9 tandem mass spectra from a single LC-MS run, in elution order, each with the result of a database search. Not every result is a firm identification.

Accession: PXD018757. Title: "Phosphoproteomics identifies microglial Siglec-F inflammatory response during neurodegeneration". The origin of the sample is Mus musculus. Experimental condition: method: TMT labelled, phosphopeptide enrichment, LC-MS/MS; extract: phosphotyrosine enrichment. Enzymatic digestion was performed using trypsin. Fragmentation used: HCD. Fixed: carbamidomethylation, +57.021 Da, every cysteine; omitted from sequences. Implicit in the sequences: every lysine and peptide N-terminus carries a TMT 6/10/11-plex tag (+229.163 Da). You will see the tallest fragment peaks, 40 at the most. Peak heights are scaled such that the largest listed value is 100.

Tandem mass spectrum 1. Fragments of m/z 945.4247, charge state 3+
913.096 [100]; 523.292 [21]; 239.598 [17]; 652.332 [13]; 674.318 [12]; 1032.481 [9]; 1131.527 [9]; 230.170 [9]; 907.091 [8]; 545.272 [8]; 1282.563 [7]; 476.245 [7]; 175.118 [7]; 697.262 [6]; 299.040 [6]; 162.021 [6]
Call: EGEEPTVY(ph)SDDEEPKDETAR (fair); EGEEPTVYS(ph)DDEEPKDETAR (speculative); EGEEPT(ph)VYSDDEEPKDETAR (speculative)
Too few site-determining ions to place the modification firmly.
Marked peaks under the best match: {"y7^2": 523.292, "y9^2": 652.332, "b4": 674.318, "intact tag": 230.170, "b3": 545.272, "y4": 476.245, "y1": 175.118}

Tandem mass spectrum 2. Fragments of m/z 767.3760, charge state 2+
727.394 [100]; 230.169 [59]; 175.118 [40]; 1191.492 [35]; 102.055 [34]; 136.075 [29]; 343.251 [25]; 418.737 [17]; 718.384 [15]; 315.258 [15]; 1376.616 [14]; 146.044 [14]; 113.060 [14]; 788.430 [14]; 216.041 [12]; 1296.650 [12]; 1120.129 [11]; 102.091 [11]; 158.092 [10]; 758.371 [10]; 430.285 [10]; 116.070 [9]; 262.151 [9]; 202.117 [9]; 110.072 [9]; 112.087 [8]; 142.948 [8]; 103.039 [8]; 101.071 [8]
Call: ISEQTY(ph)QLSR (firm)
Error: -4.2 ppm
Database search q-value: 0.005
Marked peaks: {"intact tag": 230.169, "y1": 175.118, "y9": 1191.492, "Imm-E": 102.055, "Imm-Y": 136.075, "b1": 343.251, "p-H3PO4^2": 718.384, "a1": 315.258, "b5": 788.430, "Imm-Y(ph)": 216.041, "y1-NH3": 158.092, "p-H2O^2": 758.371, "b2": 430.285, "y2": 262.151, "Imm-R-NH3": 112.087, "Imm-Q": 101.071}

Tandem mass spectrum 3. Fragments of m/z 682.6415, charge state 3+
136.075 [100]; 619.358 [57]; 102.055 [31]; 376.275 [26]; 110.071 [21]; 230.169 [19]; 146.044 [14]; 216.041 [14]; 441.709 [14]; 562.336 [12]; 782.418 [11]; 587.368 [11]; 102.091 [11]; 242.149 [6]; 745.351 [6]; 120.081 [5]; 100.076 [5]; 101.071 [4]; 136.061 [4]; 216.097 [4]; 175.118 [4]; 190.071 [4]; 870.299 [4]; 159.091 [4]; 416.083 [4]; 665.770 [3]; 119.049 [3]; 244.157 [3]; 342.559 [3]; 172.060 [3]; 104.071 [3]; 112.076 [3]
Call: unassigned

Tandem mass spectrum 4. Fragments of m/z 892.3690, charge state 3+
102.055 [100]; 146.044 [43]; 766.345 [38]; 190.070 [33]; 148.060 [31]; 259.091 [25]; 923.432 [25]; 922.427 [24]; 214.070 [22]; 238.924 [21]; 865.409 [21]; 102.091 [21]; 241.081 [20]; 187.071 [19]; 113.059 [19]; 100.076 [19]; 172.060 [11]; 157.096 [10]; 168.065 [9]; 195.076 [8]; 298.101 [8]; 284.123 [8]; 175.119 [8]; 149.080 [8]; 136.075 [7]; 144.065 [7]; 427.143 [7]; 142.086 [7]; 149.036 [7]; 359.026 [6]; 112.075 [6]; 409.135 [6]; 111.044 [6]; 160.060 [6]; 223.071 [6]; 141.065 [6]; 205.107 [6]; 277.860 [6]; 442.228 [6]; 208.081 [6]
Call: no reliable match

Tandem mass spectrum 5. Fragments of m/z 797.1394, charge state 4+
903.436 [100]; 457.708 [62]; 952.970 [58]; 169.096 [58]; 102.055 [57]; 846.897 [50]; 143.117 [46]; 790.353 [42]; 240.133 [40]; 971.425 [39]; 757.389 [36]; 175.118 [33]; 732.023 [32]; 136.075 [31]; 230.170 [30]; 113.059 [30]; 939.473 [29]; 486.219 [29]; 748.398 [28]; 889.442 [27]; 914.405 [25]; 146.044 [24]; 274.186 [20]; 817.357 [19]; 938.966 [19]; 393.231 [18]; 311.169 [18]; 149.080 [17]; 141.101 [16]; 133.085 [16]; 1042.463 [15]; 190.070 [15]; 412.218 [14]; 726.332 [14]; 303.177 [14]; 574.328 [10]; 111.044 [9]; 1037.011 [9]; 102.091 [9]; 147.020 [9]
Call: YAASDSEPERDELLVPAAAGPY(ph)ATVQR (firm)
Error: +0.1 ppm
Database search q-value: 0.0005
Marked peaks: {"b14^2": 903.436, "y7^2": 457.708, "b15^2": 952.970, "int(PA)": 169.096, "Imm-E": 102.055, "b13^2": 846.897, "b12^2": 790.353, "int(PAA)": 240.133, "y8": 971.425, "y1": 175.118, "Imm-Y": 136.075, "intact tag": 230.170, "y8^2": 486.219, "y7": 914.405, "y6": 817.357, "b1": 393.231, "int(PAAA)": 311.169, "int(PA-CO)": 141.101, "y9": 1042.463, "y2": 303.177, "y5": 574.328, "b17^2": 1037.011}

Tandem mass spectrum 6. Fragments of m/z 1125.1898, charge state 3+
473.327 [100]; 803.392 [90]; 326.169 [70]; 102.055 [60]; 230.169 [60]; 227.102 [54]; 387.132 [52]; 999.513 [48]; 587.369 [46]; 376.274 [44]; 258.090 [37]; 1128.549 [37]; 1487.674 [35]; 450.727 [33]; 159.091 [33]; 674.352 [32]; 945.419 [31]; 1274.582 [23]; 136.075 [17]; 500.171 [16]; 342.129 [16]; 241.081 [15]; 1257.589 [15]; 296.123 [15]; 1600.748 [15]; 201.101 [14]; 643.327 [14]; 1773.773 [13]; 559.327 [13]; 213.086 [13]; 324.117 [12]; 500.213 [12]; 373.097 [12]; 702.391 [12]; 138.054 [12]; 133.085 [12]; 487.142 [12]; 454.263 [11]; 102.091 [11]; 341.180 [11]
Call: TIDDEPVEETEIPCEISELY(ph)DNPK (firm)
Error: -4.1 ppm
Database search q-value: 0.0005
Marked peaks: {"y2": 473.327, "b5": 803.392, "int(EPV)": 326.169, "Imm-E": 102.055, "intact tag": 230.169, "int(EP)": 227.102, "int(PCE)": 387.132, "b7": 999.513, "y3": 587.369, "y1": 376.274, "int(PC)": 258.090, "b8": 1128.549, "b11": 1487.674, "b4": 674.352, "y5": 945.419, "y8": 1274.582, "Imm-Y": 136.075, "int(DEP)": 342.129, "b9": 1257.589, "b12": 1600.748, "y12": 1773.773, "b3": 559.327, "int(DEP-H2O)": 324.117, "int(EIPC)": 500.213, "y4": 702.391}

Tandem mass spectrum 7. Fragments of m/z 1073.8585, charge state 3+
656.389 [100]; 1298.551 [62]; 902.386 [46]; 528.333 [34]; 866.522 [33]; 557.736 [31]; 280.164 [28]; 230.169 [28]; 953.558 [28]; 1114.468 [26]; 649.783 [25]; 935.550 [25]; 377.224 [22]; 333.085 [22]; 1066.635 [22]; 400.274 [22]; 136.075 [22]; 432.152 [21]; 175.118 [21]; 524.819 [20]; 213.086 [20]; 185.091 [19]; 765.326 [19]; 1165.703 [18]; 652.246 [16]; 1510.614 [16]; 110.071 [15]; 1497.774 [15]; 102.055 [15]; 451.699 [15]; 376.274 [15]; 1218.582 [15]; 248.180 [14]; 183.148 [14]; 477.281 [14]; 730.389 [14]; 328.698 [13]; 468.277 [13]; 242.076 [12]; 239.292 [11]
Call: VAQQPLSLVGCDVLPDPSPDHLY(ph)SFR (firm)
Error: -4.3 ppm
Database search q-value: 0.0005
Marked peaks: {"b4": 656.389, "y10": 1298.551, "y6": 902.386, "b3": 528.333, "b6": 866.522, "y8^2": 557.736, "intact tag": 230.169, "b7": 953.558, "y8": 1114.468, "y10^2": 649.783, "b7-H2O": 935.550, "int(GCD)": 333.085, "b8": 1066.635, "b2": 400.274, "Imm-Y": 136.075, "int(VGCD)": 432.152, "y1": 175.118, "int(PD)": 213.086, "int(PS)": 185.091, "y5": 765.326, "b9": 1165.703, "y4": 652.246, "y12": 1510.614, "Imm-H": 110.071, "b12": 1497.774, "y6^2": 451.699}

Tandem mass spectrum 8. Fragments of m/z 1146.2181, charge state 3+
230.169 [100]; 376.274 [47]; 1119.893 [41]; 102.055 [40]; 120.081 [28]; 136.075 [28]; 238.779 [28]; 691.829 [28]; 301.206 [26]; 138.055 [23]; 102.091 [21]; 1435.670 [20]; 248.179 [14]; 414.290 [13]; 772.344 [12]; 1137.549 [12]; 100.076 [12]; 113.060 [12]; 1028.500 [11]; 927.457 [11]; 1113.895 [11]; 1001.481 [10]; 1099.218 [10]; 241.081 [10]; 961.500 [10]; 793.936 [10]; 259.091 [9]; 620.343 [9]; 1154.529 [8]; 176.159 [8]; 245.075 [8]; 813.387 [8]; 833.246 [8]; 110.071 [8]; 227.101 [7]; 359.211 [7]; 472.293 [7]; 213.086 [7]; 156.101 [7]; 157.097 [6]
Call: AIY(ph)DIERPDLITYEPFYTSGYEDK (good)
Error: -7.1 ppm
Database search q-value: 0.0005
Marked peaks: {"intact tag": 230.169, "y1": 376.274, "Imm-E": 102.055, "Imm-F": 120.081, "Imm-Y": 136.075, "b9^2": 691.829, "b1": 301.206, "b2": 414.290, "b4": 772.344, "y7": 1028.500, "y6": 927.457, "b14^2": 1001.481, "y3": 620.343}

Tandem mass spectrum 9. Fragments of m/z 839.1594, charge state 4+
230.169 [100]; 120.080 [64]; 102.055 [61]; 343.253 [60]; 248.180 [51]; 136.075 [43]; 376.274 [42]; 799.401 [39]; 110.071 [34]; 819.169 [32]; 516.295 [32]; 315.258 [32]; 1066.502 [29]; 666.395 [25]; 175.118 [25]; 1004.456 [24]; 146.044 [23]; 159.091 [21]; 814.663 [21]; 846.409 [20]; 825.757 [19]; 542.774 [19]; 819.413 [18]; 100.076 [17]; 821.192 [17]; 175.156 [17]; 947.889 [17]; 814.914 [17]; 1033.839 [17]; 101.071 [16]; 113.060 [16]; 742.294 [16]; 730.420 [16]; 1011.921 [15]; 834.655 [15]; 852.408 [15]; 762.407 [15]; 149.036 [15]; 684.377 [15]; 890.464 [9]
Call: LPEDDERPPEEY(ph)DQPWEWKK (good)
Error: -5.3 ppm
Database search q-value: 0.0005
Marked peaks: {"intact tag": 230.169, "Imm-E": 102.055, "b1": 343.253, "Imm-Y": 136.075, "y1": 376.274, "b5": 799.401, "a1": 315.258, "y6^2": 666.395, "y19^3": 1004.456, "Imm-W": 159.091, "p-H3PO4^4": 814.663, "b7^2": 542.774, "b13^2": 947.889, "p-H3PO4^4 13C": 814.914, "Imm-Q": 101.071, "int(PEDDER)": 742.294, "y7^2": 730.420, "b14^2": 1011.921, "p-H2O^4": 834.655, "y15^3": 852.408, "b4": 684.377}